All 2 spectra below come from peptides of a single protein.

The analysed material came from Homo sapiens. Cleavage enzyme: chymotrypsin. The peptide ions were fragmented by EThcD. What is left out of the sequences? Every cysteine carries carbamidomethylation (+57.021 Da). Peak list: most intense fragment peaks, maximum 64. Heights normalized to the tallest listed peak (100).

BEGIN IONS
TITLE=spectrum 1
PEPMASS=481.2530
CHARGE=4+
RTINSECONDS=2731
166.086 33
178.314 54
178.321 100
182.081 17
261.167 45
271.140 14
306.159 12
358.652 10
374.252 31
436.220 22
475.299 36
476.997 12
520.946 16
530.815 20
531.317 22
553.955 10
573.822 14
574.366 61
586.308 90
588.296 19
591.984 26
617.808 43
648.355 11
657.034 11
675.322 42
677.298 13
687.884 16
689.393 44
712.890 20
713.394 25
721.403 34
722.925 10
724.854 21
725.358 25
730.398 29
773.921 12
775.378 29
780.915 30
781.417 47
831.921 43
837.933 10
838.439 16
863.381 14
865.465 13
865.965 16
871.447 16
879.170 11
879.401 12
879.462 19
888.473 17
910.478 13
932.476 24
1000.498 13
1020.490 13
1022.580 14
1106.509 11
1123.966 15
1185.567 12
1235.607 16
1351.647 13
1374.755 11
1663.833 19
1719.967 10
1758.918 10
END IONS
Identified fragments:
| m/z | ion |
|---|---|
| 166.086 | y(1) +F |
| 436.220 | y(4) +GNV |
| 879.401 | y(7) +WQE |
| 677.298 | z(6) |
| 863.381 | z(7) +W |
| 1106.509 | z(9) +SR |
| 617.808 | z(10) 2+ +K |
| 675.322 | z(11) 2+ +D |
| 724.854 | z(12) 2+ +V |
| 775.378 | z(13) 2+ +T |
| 831.921 | z(14) 2+ +L |
| 586.308 | b(15) 3+ |
| 261.167 | c(2) +SR |
| 374.252 | c(3) +L |
| 475.299 | c(4) +T |
| 574.366 | c(5) +V |
| 689.393 | c(6) +D |
| 530.815 | c(9) 2+ +KSR |
| 1374.755 | c(11) +WQ |
| 687.884 | c(11) 2+ |
| 780.915 | c(13) 2+ +EG |
| 520.946 | c(13) 3+ |
| 837.933 | c(14) 2+ +N |
| 591.984 | c(15) 3+ +V |
| 1020.490 | z(8)+H |
| 1663.833 | z(14)+H |
| 476.997 | precursor-NH3 4+ |
| 271.140 | GNV internal |
| 531.317 | c(9) 2+ iso1 |
| 725.358 | z(12) 2+ iso1 |
| 781.417 | c(13) 2+ iso1 |
| 838.439 | c(14) 2+ iso1 |
Peptide call: SRLTVDKSRWQEGNVF (very strong)

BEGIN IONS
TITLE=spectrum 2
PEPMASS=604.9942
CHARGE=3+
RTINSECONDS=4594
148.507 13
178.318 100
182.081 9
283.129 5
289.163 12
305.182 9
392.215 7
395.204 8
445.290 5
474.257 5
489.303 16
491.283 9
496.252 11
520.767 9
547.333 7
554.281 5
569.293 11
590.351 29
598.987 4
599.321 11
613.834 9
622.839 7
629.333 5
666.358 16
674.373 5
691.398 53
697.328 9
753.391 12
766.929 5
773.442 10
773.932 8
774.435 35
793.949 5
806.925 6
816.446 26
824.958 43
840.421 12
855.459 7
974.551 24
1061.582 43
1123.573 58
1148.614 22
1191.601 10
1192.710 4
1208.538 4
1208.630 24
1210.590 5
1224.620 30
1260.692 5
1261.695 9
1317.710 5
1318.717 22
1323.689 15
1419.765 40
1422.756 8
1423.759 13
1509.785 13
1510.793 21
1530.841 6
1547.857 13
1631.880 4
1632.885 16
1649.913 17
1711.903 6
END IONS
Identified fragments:
| m/z | ion |
|---|---|
| 182.081 | y(1) +Y |
| 283.129 | y(2) +T |
| 569.293 | y(5) +GTK |
| 520.767 | y(10) 2+ |
| 806.925 | y(16) 2+ |
| 395.204 | z(3) +KTY |
| 496.252 | z(4) +T |
| 666.358 | z(6) +LG |
| 753.391 | z(7) +S |
| 840.421 | z(8) +S |
| 1123.573 | z(11) +VPS |
| 1224.620 | z(12) +T |
| 1323.689 | z(13) +V |
| 1422.756 | z(14) +V |
| 1509.785 | z(15) +S |
| 855.459 | z(17) 2+ +LS |
| 474.257 | b(5) |
| 674.373 | b(7) +VT |
| 773.442 | b(8) +V |
| 1530.841 | b(16) |
| 1631.880 | b(17) +T |
| 816.446 | b(17) 2+ |
| 305.182 | c(3) +SLS |
| 392.215 | c(4) +S |
| 491.283 | c(5) +V |
| 590.351 | c(6) +V |
| 691.398 | c(7) +T |
| 974.551 | c(10) +VPS |
| 1061.582 | c(11) +S |
| 1148.614 | c(12) +S |
| 1261.695 | c(13) +L |
| 1318.717 | c(14) +G |
| 1419.765 | c(15) +T |
| 1547.857 | c(16) +K |
| 774.435 | c(16) 2+ |
| 824.958 | c(17) 2+ +T |
| 554.281 | z(5)+H |
| 1423.759 | z(14)+H |
| 1510.793 | z(15)+H |
| 1260.692 | c(13)-H |
| 1317.710 | c(14)-H |
| 598.987 | precursor-H2O 3+ |
| 599.321 | precursor-NH3 3+ |
Peptide call: SLSSVVTVPSSSLGTKTY (very strong)

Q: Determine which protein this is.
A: Immunoglobulin heavy constant gamma 4 (IGHG4, P01861).

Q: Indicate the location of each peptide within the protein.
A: SLSSVVTVPSSSLGTKTY (64-81), SRLTVDKSRWQEGNVF (288-303).

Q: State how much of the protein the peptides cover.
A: Of 396 residues, they cover 34 (9%).